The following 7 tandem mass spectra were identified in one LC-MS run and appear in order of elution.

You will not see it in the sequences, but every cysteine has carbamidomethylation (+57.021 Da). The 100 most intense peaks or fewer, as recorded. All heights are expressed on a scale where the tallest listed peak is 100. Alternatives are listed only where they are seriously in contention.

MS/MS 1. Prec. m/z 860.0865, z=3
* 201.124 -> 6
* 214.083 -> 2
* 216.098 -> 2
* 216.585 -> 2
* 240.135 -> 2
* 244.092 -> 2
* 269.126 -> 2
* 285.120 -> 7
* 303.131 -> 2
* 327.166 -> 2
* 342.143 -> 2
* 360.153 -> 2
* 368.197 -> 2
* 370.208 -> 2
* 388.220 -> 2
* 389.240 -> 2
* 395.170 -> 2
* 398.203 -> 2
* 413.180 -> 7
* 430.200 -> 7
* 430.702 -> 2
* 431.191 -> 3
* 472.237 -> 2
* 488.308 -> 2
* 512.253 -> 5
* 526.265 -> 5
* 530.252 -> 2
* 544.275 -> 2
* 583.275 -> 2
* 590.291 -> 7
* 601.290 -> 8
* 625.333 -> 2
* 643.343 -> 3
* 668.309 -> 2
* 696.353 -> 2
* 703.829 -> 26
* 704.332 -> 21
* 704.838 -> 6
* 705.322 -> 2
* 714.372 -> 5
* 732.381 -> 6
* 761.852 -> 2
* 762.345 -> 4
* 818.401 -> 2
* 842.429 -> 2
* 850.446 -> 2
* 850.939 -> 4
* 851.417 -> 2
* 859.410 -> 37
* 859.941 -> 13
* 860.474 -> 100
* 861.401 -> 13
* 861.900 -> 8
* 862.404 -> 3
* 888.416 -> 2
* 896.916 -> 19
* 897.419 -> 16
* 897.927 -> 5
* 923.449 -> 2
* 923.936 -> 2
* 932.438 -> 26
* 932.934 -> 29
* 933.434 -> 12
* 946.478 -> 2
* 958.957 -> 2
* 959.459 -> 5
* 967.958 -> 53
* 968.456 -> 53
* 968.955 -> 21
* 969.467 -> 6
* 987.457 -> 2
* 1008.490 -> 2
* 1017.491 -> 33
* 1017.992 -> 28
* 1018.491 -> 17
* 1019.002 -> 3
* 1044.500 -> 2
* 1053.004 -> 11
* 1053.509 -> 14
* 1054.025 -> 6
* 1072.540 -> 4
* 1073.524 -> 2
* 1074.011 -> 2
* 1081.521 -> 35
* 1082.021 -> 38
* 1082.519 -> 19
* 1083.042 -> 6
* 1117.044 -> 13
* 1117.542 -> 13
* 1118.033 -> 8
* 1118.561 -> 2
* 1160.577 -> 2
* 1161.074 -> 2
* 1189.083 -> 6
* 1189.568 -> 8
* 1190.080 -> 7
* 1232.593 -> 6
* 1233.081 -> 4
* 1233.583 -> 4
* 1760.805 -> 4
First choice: LSGSAGAVAAASLDAHHDVDRSAQDR selected as M+1 [secure]
Molecular formula: C104H169N37O40
Protein's organism: Frankia alni
Fragment annotation: 201.124 = b2+; 216.098 = GSA internal; 240.135 = b3-H2O+; 244.092 = QD internal; 303.131 = SGSA internal; 327.166 = b4-H2O+; 398.203 = b5-H2O+; 526.265 = b7-H2O+; 544.275 = b7+; 625.333 = b8-H2O+; 643.343 = b8+; 668.309 = y11++; 703.829 = y12++; 704.332 = y12++ isotope; 704.838 = y12++ 2nd isotope; 714.372 = b9+; 732.381 = y6+; 888.416 = y16-NH3++; 896.916 = y16++; 897.419 = y16++ isotope; 897.927 = y16++ 2nd isotope; 923.449 = b20++; 923.936 = y17-NH3++; 932.438 = y17++; 932.934 = y17++ isotope; 933.434 = y17++ 2nd isotope; 946.478 = y8+; 958.957 = y18-H2O++; 959.459 = y18-NH3++; 967.958 = y18++; 968.456 = y18++ isotope; 968.955 = y18++ 2nd isotope; 1008.490 = y19-H2O++; 1017.491 = y19++; 1017.992 = y19++ isotope; 1018.491 = y19++ 2nd isotope; 1044.500 = y20-NH3++; 1053.004 = y20++; 1053.509 = y20++ isotope; 1081.521 = y21++; 1082.021 = y21++ isotope; 1082.519 = y21++ 2nd isotope; 1117.044 = y22++; 1117.542 = y22++ isotope; 1160.577 = y23++; 1161.074 = y23++ isotope; 1189.083 = y24++; 1232.593 = y25++

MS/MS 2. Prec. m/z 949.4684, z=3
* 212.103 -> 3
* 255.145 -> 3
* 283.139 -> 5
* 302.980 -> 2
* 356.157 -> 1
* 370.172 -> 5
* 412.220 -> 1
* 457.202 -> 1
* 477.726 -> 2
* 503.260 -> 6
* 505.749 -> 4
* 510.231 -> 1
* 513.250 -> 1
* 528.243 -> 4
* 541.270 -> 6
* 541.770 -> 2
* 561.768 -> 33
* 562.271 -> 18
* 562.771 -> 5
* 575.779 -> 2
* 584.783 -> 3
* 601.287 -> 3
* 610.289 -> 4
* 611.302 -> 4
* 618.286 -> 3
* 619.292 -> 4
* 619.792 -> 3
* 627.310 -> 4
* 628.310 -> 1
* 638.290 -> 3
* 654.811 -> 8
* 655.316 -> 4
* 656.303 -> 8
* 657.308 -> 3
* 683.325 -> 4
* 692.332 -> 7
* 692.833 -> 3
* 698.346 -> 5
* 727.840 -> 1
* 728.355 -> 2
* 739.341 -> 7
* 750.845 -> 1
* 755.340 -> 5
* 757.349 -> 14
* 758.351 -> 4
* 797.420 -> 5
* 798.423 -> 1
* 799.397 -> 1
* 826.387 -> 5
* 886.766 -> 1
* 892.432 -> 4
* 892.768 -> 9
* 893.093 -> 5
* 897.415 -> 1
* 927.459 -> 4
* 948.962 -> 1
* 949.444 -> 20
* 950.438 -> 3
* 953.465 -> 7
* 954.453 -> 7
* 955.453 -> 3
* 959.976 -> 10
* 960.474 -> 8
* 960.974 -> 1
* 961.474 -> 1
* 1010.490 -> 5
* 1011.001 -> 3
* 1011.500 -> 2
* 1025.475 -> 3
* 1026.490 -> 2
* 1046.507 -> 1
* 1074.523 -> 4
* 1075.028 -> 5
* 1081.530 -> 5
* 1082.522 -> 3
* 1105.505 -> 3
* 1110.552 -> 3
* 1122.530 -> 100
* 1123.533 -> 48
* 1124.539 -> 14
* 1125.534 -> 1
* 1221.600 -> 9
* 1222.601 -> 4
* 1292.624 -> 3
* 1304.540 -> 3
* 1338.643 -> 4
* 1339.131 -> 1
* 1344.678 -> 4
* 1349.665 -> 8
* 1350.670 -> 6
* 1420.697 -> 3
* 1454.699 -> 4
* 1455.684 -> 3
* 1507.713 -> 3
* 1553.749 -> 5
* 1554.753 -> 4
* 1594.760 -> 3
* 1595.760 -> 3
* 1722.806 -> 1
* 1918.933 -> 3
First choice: AVPGGASSAGATPVGASSAGAVPAGAAHDQAER selected as M+1 [secure]
Molecular formula: C117H189N39O44
Protein's organism: Frankia alni
Fragment annotation: 212.103 = PGG internal; 283.139 = PGGA internal; 370.172 = PGGAS internal; 412.220 = PVGAS internal; 457.202 = PGGASS internal; 477.726 = y9++; 503.260 = y4+; 513.250 = y10++; 561.768 = y11++; 562.271 = y11++ isotope; 562.771 = y11++ 2nd isotope; 611.302 = y12++; 618.286 = y5+; 619.292 = y5+ isotope; 627.310 = b8+; 628.310 = b8+ isotope; 698.346 = b9+; 755.340 = y6+; 826.387 = y7+; 892.432 = y31+++; 892.768 = y31+++ isotope; 897.415 = y8+; 927.459 = b12+; 954.453 = y9+; 955.453 = y9+ isotope; 959.976 = y21++; 960.474 = y21++ isotope; 960.974 = y21++ 2nd isotope; 961.474 = y21++ 3rd isotope; 1010.490 = y22++; 1025.475 = y10+; 1074.523 = y24++; 1075.028 = y24++ isotope; 1105.505 = y11-NH3+; 1122.530 = y11+; 1123.533 = y11+ isotope; 1124.539 = y11+ 2nd isotope; 1125.534 = y11+ 3rd isotope; 1221.600 = y12+; 1222.601 = y12+ isotope; 1292.624 = y13+; 1338.643 = b17+; 1349.665 = y14+; 1350.670 = y14+ isotope; 1420.697 = y15+; 1507.713 = y16+; 1553.749 = b20+; 1554.753 = b20+ isotope; 1594.760 = y17+; 1595.760 = y17+ isotope; 1722.806 = y19+; 1918.933 = y21+

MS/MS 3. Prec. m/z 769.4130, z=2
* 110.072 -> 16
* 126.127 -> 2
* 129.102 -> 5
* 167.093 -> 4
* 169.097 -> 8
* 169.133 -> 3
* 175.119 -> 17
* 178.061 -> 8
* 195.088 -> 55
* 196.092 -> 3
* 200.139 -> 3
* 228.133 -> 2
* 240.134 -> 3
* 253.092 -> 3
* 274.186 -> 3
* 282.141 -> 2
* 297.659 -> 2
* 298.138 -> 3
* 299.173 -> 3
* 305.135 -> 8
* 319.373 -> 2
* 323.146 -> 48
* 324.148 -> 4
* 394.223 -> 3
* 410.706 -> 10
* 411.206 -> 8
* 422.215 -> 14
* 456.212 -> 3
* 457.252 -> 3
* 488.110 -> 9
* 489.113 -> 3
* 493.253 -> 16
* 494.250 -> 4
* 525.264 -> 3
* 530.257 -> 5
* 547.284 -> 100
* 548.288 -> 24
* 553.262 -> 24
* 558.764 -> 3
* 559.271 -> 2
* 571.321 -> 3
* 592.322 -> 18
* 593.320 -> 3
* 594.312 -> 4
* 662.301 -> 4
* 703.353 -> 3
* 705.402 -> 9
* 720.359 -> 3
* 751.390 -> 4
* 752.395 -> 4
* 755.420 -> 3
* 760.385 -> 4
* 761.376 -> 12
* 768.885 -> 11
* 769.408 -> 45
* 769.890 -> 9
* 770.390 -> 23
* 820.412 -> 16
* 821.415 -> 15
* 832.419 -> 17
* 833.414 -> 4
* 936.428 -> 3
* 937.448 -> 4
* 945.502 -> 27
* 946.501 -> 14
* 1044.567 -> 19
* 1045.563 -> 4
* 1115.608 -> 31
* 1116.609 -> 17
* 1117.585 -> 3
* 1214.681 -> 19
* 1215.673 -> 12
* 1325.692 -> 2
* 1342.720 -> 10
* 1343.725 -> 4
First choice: GHQVAVLAVDPSSTR selected as M+1 [secure]
Molecular formula: C65H109N21O22
Protein's organism: Frankia alni
Fragment annotation: 110.072 = immonium H; 167.093 = a2+; 175.119 = y1+; 195.088 = b2+; 196.092 = b2+ isotope; 200.139 = QV-CO internal; 228.133 = QV internal; 299.173 = QVA internal; 305.135 = b3-H2O+; 323.146 = b3+; 324.148 = b3+ isotope; 394.223 = a4+; 422.215 = b4+; 493.253 = b5+; 530.257 = y5-NH3+; 547.284 = y5+; 548.288 = y5+ isotope; 592.322 = b6+; 593.320 = b6+ isotope; 662.301 = y6+; 705.402 = b7+; 761.376 = y7+; 832.419 = y8+; 945.502 = y9+; 946.501 = y9+ isotope; 1044.567 = y10+; 1045.563 = y10+ isotope; 1115.608 = y11+; 1116.609 = y11+ isotope; 1214.681 = y12+; 1325.692 = y13-NH3+; 1342.720 = y13+; 1343.725 = y13+ isotope

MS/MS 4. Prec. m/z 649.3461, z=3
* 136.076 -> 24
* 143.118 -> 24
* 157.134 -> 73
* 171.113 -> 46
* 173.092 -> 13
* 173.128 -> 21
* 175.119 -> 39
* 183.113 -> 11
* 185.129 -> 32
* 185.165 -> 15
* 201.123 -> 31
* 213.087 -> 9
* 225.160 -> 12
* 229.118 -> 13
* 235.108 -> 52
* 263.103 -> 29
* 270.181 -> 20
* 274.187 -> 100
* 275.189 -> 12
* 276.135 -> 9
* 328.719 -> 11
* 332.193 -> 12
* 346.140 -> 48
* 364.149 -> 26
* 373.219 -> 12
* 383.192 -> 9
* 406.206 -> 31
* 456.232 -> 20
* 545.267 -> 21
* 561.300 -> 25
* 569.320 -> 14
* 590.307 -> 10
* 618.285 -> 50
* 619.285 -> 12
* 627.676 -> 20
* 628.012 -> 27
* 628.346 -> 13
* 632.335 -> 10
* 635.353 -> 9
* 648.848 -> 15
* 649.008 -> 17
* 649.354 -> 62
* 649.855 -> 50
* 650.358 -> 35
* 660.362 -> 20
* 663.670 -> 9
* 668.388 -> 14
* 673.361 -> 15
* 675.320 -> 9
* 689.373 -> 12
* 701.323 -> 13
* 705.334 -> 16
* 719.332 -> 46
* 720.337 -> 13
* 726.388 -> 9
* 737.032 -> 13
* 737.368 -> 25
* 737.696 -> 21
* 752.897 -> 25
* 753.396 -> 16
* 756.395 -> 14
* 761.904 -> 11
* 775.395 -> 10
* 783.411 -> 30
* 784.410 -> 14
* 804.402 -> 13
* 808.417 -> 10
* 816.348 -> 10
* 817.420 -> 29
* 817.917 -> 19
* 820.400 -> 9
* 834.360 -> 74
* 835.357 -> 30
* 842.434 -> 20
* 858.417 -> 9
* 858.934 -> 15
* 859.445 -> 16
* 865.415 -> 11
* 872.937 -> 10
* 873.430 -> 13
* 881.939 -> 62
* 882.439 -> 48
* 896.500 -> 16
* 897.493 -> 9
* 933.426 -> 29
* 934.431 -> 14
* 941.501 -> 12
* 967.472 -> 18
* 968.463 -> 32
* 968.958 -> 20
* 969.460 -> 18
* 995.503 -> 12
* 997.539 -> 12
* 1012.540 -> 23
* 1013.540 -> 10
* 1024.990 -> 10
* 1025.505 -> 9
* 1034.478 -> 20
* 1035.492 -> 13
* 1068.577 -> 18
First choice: TELRDNLVALM(ox)KGDTPR selected as M+1 [probable]
Molecular formula: C81H141N25O28S
Protein's organism: Frankia alni
Fragment annotation: 175.119 = y1+; 213.087 = b2-H2O+; 373.219 = y3+; 545.267 = y5+; 627.676 = precursor-CH4SO+++; 628.012 = precursor-CH4SO+++ isotope; 628.346 = precursor-CH4SO+++ 2nd isotope; 649.008 = precursor+++; 673.361 = y6+; 756.395 = y7-CH4SO+; 820.400 = y7+; 842.434 = b7+; 941.501 = b8+; 1012.540 = b9+; 1013.540 = b9+ isotope

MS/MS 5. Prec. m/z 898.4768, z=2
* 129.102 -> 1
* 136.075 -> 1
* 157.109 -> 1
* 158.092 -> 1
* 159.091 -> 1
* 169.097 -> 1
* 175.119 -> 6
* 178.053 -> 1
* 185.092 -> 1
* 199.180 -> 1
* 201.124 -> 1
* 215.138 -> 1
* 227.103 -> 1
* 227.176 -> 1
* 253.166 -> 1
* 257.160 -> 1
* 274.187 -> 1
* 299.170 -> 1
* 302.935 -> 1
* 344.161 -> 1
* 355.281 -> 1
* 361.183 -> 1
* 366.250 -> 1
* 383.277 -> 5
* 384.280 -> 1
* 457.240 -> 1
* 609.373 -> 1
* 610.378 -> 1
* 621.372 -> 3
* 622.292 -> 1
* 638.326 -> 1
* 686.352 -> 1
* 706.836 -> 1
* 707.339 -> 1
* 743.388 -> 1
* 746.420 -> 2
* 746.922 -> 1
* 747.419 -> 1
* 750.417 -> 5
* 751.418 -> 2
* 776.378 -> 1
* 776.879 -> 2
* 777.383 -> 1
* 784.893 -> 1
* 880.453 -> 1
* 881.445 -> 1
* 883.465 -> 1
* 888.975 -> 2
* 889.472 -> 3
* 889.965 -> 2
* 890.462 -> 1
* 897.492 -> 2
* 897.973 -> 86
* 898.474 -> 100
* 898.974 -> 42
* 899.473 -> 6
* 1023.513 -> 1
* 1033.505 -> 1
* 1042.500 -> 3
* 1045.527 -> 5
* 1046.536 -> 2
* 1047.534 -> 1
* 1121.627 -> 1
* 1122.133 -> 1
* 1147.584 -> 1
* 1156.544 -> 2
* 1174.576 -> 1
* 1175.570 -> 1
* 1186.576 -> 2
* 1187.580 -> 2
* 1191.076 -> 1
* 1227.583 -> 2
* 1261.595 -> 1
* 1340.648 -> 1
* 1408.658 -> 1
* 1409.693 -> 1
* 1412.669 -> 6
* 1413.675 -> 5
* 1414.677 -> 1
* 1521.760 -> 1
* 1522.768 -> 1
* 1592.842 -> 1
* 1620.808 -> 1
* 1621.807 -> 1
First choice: LLRPEYASDESFLVR selected as M+1 [secure]
Molecular formula: C81H127N21O25
Protein's organism: Frankia alni
Fragment annotation: 136.075 = immonium Y; 157.109 = y1-H2O+; 158.092 = y1-NH3+; 175.119 = y1+; 199.180 = a2+; 227.103 = PE internal; 227.176 = b2+; 257.160 = y2-NH3+; 274.187 = y2+; 355.281 = a3+; 366.250 = b3-NH3+; 383.277 = b3+; 384.280 = b3+ isotope; 457.240 = b8-NH3++; 609.373 = b5+; 610.378 = b5+ isotope; 621.372 = y5+; 706.836 = y12++; 707.339 = y12++ isotope; 750.417 = y6+; 751.418 = y6+ isotope; 776.378 = y13-NH3++; 776.879 = y13-NH3++ isotope; 777.383 = y13-NH3++ 2nd isotope; 784.893 = y13++; 888.975 = precursor-H2O++; 889.472 = precursor-H2O++ isotope; 897.973 = precursor++; 898.474 = precursor++ isotope; 898.974 = precursor++ 2nd isotope; 899.473 = precursor++ 3rd isotope; 1023.513 = y9+; 1045.527 = b9+; 1046.536 = b9+ isotope; 1047.534 = b9+ 2nd isotope; 1174.576 = b10+; 1175.570 = b10+ isotope; 1186.576 = y10+; 1187.580 = y10+ isotope; 1261.595 = b11+; 1412.669 = y12+; 1413.675 = y12+ isotope; 1414.677 = y12+ 2nd isotope; 1521.760 = b13+; 1522.768 = b13+ isotope

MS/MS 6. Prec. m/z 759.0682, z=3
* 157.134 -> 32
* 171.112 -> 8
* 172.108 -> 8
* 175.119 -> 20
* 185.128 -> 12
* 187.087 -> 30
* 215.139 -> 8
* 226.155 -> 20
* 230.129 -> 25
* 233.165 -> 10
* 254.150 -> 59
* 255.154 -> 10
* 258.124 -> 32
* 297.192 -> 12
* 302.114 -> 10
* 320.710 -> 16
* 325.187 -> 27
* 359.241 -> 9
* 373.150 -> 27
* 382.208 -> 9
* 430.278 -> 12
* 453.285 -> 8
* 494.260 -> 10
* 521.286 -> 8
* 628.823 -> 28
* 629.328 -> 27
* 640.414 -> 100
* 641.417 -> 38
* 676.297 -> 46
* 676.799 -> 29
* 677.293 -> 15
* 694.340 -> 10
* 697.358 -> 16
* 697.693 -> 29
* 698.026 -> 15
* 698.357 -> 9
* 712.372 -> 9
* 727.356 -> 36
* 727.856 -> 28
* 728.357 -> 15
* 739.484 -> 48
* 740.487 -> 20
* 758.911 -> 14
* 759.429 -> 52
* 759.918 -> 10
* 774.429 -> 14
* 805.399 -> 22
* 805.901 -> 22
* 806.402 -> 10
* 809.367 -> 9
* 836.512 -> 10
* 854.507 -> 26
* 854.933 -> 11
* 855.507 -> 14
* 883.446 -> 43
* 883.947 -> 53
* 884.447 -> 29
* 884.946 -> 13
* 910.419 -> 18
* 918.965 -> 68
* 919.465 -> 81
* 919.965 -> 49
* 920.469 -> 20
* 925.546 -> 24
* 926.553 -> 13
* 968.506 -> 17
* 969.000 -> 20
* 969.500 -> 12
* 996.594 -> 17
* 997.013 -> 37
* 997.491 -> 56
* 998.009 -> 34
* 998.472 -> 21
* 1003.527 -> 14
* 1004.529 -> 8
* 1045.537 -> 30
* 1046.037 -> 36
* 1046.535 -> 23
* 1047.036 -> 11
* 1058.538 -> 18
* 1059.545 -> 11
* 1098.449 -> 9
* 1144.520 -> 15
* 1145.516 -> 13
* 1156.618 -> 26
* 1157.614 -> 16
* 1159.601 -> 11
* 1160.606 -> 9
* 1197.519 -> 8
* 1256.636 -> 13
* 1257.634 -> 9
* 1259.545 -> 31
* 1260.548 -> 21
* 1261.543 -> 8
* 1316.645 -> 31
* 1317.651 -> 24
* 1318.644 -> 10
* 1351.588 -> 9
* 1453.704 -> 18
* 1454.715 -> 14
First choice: ALPGVAGVGVHCCAADVPLAALR selected as M+1 [secure]
Molecular formula: C98H164N30O28S2
Protein's organism: Frankia alni
Fragment annotation: 157.134 = a2+; 171.112 = VA internal; 175.119 = y1+; 185.128 = b2+; 254.150 = PGV internal; 255.154 = PGV internal isotope; 320.710 = y6++; 325.187 = PGVA internal; 359.241 = y3+; 382.208 = PGVAG internal; 430.278 = y4+; 640.414 = y6+; 641.417 = y6+ isotope; 697.358 = y21+++; 697.693 = y21+++ isotope; 698.026 = y21+++ 2nd isotope; 698.357 = y21+++ 3rd isotope; 727.356 = y13++; 727.856 = y13++ isotope; 728.357 = y13++ 2nd isotope; 739.484 = y7+; 740.487 = y7+ isotope; 805.399 = y15++; 805.901 = y15++ isotope; 806.402 = y15++ 2nd isotope; 854.507 = y8+; 854.933 = y16++; 855.507 = y8+ isotope; 883.446 = y17++; 883.947 = y17++ isotope; 884.447 = y17++ 2nd isotope; 884.946 = y17++ 3rd isotope; 918.965 = y18++; 919.465 = y18++ isotope; 919.965 = y18++ 2nd isotope; 920.469 = y18++ 3rd isotope; 925.546 = y9+; 926.553 = y9+ isotope; 968.506 = y19++; 969.000 = y19++ isotope; 969.500 = y19++ 2nd isotope; 997.013 = y20++; 1045.537 = y21++; 1046.037 = y21++ isotope; 1046.535 = y21++ 2nd isotope; 1047.036 = y21++ 3rd isotope; 1156.618 = y11+; 1157.614 = y11+ isotope; 1316.645 = y12+; 1317.651 = y12+ isotope; 1318.644 = y12+ 2nd isotope; 1453.704 = y13+; 1454.715 = y13+ isotope

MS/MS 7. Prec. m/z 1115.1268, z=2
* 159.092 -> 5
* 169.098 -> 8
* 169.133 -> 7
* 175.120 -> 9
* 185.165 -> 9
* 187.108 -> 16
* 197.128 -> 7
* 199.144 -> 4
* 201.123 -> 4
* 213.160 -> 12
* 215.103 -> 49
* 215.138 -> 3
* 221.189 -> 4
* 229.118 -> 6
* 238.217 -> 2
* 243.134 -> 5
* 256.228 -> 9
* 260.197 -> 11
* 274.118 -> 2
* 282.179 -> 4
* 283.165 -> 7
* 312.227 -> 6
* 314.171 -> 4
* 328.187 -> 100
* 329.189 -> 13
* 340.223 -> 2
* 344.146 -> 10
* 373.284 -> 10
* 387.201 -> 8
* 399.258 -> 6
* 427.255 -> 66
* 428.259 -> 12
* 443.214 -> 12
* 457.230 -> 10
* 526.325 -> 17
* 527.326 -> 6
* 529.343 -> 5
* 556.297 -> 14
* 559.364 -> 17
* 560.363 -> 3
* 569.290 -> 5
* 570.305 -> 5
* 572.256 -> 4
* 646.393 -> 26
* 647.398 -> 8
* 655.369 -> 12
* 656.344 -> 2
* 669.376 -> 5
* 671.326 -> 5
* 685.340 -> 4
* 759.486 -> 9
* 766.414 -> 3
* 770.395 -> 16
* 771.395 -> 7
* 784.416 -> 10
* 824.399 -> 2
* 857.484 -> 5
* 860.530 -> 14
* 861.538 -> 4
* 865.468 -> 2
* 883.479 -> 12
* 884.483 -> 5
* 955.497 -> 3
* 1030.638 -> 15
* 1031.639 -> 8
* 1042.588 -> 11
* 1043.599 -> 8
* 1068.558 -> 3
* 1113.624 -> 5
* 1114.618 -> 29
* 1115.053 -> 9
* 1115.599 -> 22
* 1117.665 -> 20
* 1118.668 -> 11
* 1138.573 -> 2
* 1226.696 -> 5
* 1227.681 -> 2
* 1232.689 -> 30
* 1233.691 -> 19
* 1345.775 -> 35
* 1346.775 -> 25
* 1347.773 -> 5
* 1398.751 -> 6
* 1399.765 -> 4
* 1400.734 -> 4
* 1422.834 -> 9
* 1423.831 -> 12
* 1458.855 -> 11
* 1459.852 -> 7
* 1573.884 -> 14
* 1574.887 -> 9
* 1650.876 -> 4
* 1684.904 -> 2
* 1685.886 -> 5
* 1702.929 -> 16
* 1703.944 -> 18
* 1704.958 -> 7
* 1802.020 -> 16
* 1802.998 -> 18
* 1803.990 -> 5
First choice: DVLVVEDIIDSGLTLSWLLK selected as M+1 [secure]
Molecular formula: C103H170N22O32
Protein's organism: Frankia alni
Fragment annotation: 159.092 = immonium W; 185.165 = VL-CO internal; 187.108 = a2+; 197.128 = LT-H2O internal; 199.144 = VV internal; 201.123 = LS internal; 213.160 = VL internal; 215.103 = b2+; 215.138 = LT internal; 229.118 = VE internal; 260.197 = y2+; 274.118 = SW internal; 312.227 = VLV internal; 328.187 = b3+; 329.189 = b3+ isotope; 344.146 = VED internal; 373.284 = y3+; 387.201 = LSW internal; 399.258 = a4+; 427.255 = b4+; 428.259 = b4+ isotope; 443.214 = VVED internal; 457.230 = VEDI internal; 526.325 = b5+; 527.326 = b5+ isotope; 559.364 = y4+; 560.363 = y4+ isotope; 646.393 = y5+; 647.398 = y5+ isotope; 655.369 = b6+; 759.486 = y6+; 770.395 = b7+; 771.395 = b7+ isotope; 860.530 = y7+; 861.538 = y7+ isotope; 865.468 = b8-H2O+; 883.479 = b8+; 884.483 = b8+ isotope; 1030.638 = y9+; 1031.639 = y9+ isotope; 1117.665 = y10+; 1118.668 = y10+ isotope; 1232.689 = y11+; 1233.691 = y11+ isotope; 1345.775 = y12+; 1346.775 = y12+ isotope; 1347.773 = y12+ 2nd isotope; 1458.855 = y13+; 1459.852 = y13+ isotope; 1573.884 = y14+; 1574.887 = y14+ isotope; 1684.904 = y15-H2O+; 1702.929 = y15+; 1703.944 = y15+ isotope; 1704.958 = y15+ 2nd isotope

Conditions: The sample was obtained from Frankia alni ACN14a. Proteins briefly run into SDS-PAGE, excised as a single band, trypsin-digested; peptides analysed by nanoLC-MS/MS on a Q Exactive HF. Sample details: strain: ACN14a. The digest was prepared with trypsin.